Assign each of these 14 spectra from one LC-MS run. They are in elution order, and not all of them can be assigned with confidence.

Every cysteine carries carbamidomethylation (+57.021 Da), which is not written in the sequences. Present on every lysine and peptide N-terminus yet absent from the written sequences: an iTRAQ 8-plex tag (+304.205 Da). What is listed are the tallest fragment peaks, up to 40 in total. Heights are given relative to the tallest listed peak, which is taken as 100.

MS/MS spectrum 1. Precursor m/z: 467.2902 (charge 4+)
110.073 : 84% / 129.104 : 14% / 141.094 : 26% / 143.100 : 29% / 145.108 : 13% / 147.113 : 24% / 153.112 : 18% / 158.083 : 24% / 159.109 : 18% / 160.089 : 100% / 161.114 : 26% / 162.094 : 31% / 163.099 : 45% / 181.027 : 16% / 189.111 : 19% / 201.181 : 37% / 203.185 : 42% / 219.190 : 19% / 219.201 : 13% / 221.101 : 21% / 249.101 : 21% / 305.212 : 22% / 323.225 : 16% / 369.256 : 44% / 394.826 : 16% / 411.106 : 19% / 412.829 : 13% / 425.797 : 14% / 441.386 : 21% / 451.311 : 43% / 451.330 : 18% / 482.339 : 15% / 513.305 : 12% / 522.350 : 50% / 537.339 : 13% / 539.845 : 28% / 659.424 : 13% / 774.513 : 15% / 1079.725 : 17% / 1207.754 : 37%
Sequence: not identified
Neutral mass: 1865.132 Da

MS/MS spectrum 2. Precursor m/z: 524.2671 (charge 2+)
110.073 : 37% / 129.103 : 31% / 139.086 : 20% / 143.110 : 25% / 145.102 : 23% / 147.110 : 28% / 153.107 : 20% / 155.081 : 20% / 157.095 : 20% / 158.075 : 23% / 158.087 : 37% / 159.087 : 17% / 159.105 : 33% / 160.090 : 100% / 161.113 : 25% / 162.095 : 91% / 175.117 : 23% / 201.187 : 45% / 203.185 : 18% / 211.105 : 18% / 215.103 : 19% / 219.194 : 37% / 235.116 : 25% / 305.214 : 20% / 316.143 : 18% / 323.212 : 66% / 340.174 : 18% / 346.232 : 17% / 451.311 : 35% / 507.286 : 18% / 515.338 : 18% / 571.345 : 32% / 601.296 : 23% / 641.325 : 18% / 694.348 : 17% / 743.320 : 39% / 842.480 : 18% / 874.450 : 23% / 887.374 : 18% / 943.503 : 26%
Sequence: no peptide assigned
Neutral mass: 1046.520 Da

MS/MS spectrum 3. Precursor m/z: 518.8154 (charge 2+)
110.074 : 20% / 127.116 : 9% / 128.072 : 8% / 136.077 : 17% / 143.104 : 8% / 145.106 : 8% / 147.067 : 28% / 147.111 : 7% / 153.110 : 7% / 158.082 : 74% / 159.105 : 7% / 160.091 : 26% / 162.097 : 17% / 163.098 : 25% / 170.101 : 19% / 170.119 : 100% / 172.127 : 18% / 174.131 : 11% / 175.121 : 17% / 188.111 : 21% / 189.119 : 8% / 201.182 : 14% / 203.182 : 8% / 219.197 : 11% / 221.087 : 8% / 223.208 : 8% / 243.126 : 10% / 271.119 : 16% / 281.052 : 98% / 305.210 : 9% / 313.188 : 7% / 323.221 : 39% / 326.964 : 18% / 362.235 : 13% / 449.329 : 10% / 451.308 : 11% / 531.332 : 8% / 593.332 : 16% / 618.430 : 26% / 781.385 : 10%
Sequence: unassigned
Neutral mass: 1035.616 Da

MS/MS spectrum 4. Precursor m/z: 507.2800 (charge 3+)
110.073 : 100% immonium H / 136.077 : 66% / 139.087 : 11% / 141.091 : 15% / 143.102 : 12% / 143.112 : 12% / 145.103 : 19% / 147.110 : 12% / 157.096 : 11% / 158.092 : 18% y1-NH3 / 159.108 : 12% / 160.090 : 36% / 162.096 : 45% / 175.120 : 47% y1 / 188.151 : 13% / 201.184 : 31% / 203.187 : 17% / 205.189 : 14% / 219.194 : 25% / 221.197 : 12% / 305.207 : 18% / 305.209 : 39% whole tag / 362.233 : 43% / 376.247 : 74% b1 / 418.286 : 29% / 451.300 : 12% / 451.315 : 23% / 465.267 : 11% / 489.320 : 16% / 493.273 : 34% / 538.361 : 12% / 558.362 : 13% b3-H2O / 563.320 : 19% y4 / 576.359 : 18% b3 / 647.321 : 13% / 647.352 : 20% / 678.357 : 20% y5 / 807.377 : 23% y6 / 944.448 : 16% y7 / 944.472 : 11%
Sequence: AISHEDQFLR, low, 40%
Neutral mass: 1518.818 Da

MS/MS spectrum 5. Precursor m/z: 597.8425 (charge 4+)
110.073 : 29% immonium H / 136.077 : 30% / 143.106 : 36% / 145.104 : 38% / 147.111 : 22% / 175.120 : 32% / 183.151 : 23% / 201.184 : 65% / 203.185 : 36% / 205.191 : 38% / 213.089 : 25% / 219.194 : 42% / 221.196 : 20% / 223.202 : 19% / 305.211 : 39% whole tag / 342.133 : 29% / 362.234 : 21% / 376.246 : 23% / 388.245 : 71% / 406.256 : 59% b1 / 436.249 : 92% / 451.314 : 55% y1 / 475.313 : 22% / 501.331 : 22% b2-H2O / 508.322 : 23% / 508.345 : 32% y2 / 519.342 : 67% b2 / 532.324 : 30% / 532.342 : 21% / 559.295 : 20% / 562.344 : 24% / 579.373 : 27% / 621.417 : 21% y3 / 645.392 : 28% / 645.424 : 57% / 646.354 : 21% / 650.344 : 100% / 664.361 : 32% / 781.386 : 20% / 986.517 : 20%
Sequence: TIPLTDNTVIEEHLGK, high, 85%
Calculated mass: 2387.3521 Da
Matched intensity: 23%
Neutral mass: 2387.341 Da

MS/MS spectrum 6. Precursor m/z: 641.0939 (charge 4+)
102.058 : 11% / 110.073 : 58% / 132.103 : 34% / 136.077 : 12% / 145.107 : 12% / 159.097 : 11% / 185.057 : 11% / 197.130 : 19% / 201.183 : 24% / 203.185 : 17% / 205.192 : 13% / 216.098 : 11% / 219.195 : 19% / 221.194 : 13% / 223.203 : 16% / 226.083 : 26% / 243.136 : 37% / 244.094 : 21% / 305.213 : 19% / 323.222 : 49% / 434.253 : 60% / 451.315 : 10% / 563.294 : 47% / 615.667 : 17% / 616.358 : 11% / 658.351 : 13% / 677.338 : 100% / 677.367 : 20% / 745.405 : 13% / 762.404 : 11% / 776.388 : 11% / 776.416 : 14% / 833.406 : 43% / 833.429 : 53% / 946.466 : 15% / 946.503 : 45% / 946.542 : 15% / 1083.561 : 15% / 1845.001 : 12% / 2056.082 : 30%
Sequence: unidentified
Neutral mass: 2560.346 Da

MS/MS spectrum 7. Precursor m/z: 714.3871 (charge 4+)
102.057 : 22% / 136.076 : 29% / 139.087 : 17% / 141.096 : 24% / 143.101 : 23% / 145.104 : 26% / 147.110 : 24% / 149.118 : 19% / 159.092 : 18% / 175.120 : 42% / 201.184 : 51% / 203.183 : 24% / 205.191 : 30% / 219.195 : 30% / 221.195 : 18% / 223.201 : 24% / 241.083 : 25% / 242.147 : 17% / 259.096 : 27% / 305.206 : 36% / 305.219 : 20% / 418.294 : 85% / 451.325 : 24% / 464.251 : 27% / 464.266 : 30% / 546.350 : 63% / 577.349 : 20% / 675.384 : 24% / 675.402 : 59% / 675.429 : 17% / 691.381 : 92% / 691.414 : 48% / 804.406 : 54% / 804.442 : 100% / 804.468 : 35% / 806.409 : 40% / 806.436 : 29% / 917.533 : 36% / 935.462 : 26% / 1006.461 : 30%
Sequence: unknown
Neutral mass: 2853.519 Da

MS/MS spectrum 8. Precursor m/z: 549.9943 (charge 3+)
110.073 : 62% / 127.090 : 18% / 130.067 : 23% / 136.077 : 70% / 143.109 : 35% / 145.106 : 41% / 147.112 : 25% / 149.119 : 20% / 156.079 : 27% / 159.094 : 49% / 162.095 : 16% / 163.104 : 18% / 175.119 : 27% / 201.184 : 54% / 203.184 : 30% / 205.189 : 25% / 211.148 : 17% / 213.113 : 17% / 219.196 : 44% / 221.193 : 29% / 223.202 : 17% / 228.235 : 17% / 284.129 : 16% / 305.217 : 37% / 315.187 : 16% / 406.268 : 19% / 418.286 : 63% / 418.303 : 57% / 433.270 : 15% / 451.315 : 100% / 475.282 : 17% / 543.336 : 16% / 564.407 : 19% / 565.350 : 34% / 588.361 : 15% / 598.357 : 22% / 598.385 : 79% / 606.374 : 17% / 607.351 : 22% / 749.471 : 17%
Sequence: no reliable match
Neutral mass: 1646.961 Da

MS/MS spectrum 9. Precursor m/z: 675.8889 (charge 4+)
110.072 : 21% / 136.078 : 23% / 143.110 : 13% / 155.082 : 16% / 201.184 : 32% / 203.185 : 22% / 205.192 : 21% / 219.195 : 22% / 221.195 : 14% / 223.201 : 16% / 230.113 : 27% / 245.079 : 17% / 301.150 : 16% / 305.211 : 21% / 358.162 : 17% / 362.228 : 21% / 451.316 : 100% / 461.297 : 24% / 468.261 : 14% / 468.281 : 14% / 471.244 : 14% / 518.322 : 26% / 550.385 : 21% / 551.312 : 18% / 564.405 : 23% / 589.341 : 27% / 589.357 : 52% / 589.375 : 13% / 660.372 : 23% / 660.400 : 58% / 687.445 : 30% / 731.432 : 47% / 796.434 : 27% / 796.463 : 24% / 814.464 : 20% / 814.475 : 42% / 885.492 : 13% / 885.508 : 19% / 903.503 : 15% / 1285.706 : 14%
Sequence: not identified
Neutral mass: 2699.526 Da

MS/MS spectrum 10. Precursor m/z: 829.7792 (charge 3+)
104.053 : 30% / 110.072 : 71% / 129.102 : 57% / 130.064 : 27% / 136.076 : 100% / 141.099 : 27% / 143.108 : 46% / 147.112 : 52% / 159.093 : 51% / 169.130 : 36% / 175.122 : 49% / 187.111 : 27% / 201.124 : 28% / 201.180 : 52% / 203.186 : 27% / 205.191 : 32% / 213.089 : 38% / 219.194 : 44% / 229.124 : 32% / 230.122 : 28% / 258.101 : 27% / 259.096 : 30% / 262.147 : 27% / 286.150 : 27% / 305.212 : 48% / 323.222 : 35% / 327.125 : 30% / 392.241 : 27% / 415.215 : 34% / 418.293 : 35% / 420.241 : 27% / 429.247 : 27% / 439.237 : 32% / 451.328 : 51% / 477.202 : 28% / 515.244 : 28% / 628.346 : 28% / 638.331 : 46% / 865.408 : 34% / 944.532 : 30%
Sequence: not identified
Neutral mass: 2486.316 Da

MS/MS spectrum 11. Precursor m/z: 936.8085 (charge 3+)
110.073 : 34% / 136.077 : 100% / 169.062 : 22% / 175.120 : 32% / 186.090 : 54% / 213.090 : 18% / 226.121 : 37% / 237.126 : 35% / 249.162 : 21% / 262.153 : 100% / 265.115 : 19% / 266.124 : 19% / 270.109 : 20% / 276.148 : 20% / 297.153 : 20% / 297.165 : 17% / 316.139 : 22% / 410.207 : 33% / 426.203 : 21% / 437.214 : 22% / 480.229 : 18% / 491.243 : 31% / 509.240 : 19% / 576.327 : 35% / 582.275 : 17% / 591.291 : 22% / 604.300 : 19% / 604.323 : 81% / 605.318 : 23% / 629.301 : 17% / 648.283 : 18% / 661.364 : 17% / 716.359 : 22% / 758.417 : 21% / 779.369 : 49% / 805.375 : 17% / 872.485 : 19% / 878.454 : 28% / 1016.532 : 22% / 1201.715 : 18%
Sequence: no peptide assigned
Neutral mass: 2807.404 Da

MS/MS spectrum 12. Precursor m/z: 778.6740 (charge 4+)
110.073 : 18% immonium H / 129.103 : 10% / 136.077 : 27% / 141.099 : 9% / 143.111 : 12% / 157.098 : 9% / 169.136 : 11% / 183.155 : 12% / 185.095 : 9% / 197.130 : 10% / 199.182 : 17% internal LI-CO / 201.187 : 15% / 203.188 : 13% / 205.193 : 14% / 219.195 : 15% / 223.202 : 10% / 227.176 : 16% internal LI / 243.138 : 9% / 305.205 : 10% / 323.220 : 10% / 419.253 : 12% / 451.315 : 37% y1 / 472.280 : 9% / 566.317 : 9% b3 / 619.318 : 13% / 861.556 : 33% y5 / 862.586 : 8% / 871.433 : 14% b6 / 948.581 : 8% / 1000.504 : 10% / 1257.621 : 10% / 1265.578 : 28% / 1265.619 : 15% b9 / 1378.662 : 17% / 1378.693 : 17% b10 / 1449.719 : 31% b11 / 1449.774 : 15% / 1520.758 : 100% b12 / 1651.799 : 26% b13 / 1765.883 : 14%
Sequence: SSSASFQHELAAMLVSAAASPSLIK, high, 85%
Calculated mass: 3110.6895 Da
Matched intensity: 49%
Neutral mass: 3110.667 Da

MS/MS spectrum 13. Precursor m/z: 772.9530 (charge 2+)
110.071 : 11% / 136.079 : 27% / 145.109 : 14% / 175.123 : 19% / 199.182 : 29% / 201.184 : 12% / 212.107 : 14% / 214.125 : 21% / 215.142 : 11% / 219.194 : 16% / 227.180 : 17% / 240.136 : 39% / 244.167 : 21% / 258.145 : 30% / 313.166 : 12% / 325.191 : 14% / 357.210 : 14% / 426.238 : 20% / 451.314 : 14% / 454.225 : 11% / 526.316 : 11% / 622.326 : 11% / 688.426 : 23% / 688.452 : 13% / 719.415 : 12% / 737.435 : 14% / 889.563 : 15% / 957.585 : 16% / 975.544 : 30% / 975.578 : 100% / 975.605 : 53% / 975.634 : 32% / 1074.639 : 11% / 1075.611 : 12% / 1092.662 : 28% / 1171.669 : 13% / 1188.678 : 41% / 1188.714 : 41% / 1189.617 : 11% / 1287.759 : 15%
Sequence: no reliable match
Neutral mass: 1543.891 Da

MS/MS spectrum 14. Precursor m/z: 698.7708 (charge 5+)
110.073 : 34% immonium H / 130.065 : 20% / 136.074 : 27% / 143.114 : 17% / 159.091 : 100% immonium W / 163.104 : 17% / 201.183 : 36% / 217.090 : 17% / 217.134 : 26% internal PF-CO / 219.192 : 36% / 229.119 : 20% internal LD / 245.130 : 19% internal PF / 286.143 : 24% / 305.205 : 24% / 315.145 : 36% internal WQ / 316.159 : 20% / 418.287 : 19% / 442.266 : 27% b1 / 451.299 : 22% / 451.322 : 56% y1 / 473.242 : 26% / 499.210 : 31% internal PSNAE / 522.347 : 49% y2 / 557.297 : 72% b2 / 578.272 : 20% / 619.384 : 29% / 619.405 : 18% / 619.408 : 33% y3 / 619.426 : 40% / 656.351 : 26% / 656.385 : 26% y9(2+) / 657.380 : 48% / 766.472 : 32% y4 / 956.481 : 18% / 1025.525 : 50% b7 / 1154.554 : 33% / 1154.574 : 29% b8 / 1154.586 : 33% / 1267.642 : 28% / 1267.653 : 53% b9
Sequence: HDVPSNAELWQVSWQPFLDGIFPAK, high, 90%
Calculated mass: 3488.8342 Da
Matched intensity: 54%
Neutral mass: 3488.818 Da

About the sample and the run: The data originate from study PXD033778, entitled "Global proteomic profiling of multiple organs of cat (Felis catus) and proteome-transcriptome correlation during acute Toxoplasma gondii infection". The sample under study is from Felis catus. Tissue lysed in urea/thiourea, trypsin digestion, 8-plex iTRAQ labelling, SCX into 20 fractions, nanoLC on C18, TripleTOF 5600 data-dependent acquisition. Conditions of this sample: time: 7 days post-infection. Cleavage enzyme: trypsin. Spectra were acquired on TripleTOF 5600.